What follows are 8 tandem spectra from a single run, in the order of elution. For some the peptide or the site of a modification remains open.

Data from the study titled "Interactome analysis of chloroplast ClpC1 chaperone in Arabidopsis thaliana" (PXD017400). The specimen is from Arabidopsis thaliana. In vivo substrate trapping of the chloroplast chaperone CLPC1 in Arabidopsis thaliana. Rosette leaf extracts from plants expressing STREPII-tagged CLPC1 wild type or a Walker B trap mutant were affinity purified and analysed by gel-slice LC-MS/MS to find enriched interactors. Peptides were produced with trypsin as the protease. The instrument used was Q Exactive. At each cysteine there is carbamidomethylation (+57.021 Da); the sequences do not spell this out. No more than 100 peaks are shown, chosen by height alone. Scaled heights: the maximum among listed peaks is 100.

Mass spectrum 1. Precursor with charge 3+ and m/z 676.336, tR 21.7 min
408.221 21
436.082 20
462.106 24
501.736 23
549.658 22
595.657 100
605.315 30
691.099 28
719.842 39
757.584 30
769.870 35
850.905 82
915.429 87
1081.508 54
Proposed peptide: VVQYVNDKTEDLSQSSSK 0.60; none of these 0.40
Observed mass: 2025.986 Da
Identified fragments:
719.842	y13 2+
850.905	y15 2+
1081.508	y10

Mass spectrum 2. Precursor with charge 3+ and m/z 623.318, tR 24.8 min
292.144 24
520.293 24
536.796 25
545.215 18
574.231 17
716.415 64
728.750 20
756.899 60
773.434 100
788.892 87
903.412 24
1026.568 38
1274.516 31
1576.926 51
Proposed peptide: YKDDQKGM[+15.9949]IGPVMITR 0.90
Observed mass: 1866.932 Da
Order not fixed by the main ion series: Y1-K2, D3-I9, P11-V12, M13-R16
Identified fragments:
520.293	y4
536.796	y10-H2O 2+
716.415	y6
756.899	y14-CH4SO 2+
773.434	y7
788.892	y14 2+

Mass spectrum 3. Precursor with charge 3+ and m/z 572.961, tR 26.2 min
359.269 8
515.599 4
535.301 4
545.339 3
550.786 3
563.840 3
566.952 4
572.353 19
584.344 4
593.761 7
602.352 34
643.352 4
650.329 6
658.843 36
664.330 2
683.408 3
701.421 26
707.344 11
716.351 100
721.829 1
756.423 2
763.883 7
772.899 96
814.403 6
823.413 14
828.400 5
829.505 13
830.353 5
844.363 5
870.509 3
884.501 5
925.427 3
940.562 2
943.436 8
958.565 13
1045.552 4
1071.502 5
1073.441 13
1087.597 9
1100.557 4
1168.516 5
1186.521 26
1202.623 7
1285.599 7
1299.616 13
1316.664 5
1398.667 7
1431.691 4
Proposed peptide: ATLDNDEEKVGADIVK 0.99
Protein: Chaperonin 60 subunit beta 1, chloroplastic (CPN60B1, P21240)
Observed mass: 1715.861 Da
Order not fixed by the main ion series: A12-D13, I14-K16
Identified fragments:
359.269	y3
515.599	y14 3+
535.301	y10-H2O 2+
545.339	y5
566.952	parent-H2O 3+
584.344	y6-H2O
602.352	y6
650.329	y12-NH3 2+
658.843	y12 2+
683.408	y7-H2O
701.421	y7
707.344	y13-H2O 2+
716.351	y13 2+
763.883	y14-H2O 2+
772.899	y14 2+
814.403	y15-H2O 2+
823.413	y15 2+
829.505	y8
940.562	y9-H2O
958.565	y9
1087.597	y10
1202.623	y11
1316.664	y12
1431.691	y13

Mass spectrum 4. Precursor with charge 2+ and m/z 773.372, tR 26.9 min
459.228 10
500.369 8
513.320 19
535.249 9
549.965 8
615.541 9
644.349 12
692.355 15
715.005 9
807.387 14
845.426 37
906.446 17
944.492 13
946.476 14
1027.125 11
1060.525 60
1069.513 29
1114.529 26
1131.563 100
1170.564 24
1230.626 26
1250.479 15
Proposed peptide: FDITYVDTNSDKK 0.90
Observed mass: 1544.729 Da
Order not fixed by the main ion series: F1-I3, T8-K13
Identified fragments:
459.228	b4-H2O
692.355	y6
807.387	y7
906.446	y8
1069.513	y9
1170.564	y10

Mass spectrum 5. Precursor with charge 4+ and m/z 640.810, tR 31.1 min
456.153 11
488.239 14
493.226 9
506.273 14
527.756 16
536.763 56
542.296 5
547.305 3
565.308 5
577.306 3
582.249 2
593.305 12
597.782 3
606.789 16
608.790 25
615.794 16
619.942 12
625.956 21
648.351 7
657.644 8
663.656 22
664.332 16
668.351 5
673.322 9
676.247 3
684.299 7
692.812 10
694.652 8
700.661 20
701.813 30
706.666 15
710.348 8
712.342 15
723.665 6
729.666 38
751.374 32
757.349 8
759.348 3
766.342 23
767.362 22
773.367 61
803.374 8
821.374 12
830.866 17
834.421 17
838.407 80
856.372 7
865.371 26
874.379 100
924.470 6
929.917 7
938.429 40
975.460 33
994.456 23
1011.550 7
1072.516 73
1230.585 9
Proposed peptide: ELLSELKSEEGDGTPHSSASPFSR 0.99
Observed mass: 2559.211 Da
Order not fixed by the main ion series: E1-L2, L3-S4, G11-D12, G13-T14, P21-R24
Identified fragments:
488.239	y9 2+
506.273	y4
527.756	y10-H2O 2+
536.763	y10 2+
593.305	y5
606.789	y12-H2O 2+
615.794	y12 2+
625.956	y18 3+
663.656	y19 3+
664.332	y6
692.812	y14-H2O 2+
701.813	y14 2+
706.666	y20 3+
751.374	y7
766.342	y15 2+
773.367	y22 3+
821.374	y8-NH3
830.866	y16 2+
838.407	y8
865.371	y17-H2O 2+
874.379	y17 2+
929.917	y18-NH3 2+
938.429	y18 2+
975.460	y9
1011.550	b9-H2O
1072.516	y10
1230.585	y12

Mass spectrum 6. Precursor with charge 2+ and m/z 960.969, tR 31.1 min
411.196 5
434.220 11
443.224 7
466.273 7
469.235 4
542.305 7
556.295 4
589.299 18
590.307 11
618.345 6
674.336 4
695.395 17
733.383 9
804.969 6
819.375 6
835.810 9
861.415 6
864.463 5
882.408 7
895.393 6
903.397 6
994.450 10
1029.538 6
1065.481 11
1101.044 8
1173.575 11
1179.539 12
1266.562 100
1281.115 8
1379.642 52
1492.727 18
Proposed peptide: VNSQLISNACTDALSAEK 0.99
Observed mass: 1919.923 Da
Order not fixed by the main ion series: V1-Q4, C10-T11, A13-L14, S15-K18
Identified fragments:
411.196	b4-H2O
434.220	y4
443.224	internal NSQL
618.345	y6
733.383	y7
994.450	y9
1065.481	y10
1179.539	y11
1266.562	y12
1379.642	y13
1492.727	y14

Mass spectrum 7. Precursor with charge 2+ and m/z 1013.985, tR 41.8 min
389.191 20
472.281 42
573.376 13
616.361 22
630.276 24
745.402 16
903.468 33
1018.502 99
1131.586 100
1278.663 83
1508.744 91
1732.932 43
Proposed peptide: LTSGCTEFIDSAENILEK 0.90
Observed mass: 2025.955 Da
Order not fixed by the main ion series: L1-C5, T6-E7, S11-A12, N14-K18
Identified fragments:
616.361	y5
745.402	y6
903.468	y8
1018.502	y9
1131.586	y10
1278.663	y11
1508.744	y13

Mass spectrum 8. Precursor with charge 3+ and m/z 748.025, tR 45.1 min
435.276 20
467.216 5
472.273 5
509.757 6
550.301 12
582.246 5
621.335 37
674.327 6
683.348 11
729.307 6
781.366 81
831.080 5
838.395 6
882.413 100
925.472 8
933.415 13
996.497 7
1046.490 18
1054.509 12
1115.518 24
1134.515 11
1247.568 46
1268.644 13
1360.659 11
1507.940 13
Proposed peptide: GFFEVTHDISNLTCADFLR 0.90
Observed mass: 2241.053 Da
Order not fixed by the main ion series: G1-D8, S10-N11, F17-R19
Identified fragments:
435.276	y3
467.216	b8 2+
550.301	y4
621.335	y5
781.366	y6
882.413	y7
933.415	b8
1046.490	b9
1115.518	b10-H2O
1247.568	b11
1360.659	b12